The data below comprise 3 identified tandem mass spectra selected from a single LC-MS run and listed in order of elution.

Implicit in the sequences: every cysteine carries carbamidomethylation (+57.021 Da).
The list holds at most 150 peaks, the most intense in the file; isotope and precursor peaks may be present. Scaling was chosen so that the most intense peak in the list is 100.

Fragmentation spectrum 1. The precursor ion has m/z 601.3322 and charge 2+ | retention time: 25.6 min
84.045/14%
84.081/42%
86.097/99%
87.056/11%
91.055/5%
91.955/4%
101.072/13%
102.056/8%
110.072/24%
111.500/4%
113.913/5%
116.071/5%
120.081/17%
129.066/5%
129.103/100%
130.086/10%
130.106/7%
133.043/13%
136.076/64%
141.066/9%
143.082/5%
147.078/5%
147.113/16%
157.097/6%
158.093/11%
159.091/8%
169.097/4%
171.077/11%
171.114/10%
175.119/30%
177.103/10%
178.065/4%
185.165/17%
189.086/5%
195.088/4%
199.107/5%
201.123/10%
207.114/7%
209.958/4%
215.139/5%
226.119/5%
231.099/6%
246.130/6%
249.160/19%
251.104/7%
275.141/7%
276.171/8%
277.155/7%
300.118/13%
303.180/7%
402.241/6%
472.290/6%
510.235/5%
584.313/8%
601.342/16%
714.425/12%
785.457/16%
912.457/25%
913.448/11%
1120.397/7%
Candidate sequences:
1. STEVALAQVQR	99%
Monoisotopic mass: 1200.6463 Da
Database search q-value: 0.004
Protein match: Uncharacterized protein (RRG08_014433, A0AAE1D5B4)
Position in protein: 88-98
Precursor neutral mass: 1200.650 Da
Order not shown by the fragments: S1-T2, E3-V4, L6-Q8
Identified fragments:
ion	m/z
y1	175.119
y2	303.180
y3	402.241
y6	714.425
y7	785.457
b2	189.086
y1-NH3	158.093
y5-NH3	584.313
b2-H2O	171.077
b3-H2O	300.118
imm(E-H2O)	84.045
imm(L/I)	86.097
imm(Q)	101.072
imm(E)	102.056

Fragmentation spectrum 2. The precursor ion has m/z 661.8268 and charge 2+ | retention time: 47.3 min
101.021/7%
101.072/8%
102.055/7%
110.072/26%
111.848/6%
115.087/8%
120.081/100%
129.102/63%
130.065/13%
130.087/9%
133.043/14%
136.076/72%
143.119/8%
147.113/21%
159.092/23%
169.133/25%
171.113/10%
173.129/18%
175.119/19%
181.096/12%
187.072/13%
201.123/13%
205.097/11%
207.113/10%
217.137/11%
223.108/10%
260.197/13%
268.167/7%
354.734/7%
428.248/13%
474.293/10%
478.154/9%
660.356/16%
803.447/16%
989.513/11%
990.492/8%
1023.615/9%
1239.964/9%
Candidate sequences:
1. ADFGETEVDVLK	99%
Monoisotopic mass: 1321.6402 Da
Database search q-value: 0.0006
Protein match: DUF547 domain-containing protein (RRG08_024798, A0AAE1CZQ7)
Position in protein: 228-239
Precursor neutral mass: 1321.639 Da
Order not shown by the fragments: A1-D2, G4-E5, T6-V8, D9-V10
Identified fragments:
ion	m/z
y1	147.113
y2	260.197
y4	474.293
y7	803.447
y9	989.513
b2	187.072
y1-H2O	129.102
y1-NH3	130.087
imm(E)	102.055
imm(F)	120.081

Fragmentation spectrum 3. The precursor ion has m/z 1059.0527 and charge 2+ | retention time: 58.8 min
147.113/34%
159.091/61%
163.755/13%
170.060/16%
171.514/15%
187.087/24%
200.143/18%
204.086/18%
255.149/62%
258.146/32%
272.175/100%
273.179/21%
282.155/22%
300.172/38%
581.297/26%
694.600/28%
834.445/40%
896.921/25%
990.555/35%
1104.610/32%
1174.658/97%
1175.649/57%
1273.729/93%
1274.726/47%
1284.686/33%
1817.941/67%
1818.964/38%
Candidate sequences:
1. WLSNDEVVALRPGVSFAEK	90%
Monoisotopic mass: 2116.0953 Da
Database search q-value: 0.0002
Protein match: VWFD domain-containing protein (RRG08_056551, A0AAE1CXK0)
Position in protein: 333-351
Precursor neutral mass: 2116.091 Da
Order not shown by the fragments: W1-L2, S3-V7, A9-L10, P12-V14, S15-E18
Identified fragments:
ion	m/z
y1	147.113
y5	581.297
y8	834.445
y9	990.555
y11	1174.658
y12	1273.729
y17	1817.941
b2	300.172
y2-H2O	258.146
b2-H2O	282.155
a2	272.175
imm(W)	159.091
a2 13C	273.179
y12 13C	1274.726

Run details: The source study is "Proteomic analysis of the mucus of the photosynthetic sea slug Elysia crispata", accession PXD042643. Organism of origin: Elysia crispata. The study characterises the protein composition of mucus secreted by the photosynthetic sea slug Elysia crispata. Mucus was collected from laboratory-reared adults as three pooled samples (seven animals each) to assess sampling reproducibility and annotate mucus protein functions. The sample: material: mucus; time: adult. For digestion, trypsin was used. Measured on Q Exactive (HCD).